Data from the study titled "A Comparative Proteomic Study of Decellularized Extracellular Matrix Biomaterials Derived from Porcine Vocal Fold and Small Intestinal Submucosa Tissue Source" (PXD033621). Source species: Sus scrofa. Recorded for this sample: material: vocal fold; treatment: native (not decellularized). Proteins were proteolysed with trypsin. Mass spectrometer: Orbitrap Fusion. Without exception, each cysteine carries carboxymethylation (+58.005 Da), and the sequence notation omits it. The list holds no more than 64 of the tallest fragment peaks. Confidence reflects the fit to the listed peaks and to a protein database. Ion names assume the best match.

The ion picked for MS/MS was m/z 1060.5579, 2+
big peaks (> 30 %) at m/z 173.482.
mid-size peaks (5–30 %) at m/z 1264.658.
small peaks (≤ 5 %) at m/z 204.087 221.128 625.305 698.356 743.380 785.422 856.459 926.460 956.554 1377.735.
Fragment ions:
625.305  y4
926.460  y7
1264.658  y10
1377.735  y11
743.380  b7
856.459  b8
Peptide: LAACVNLIPQITSIYEWK [toss-up]
Observed mass: 2119.101 Da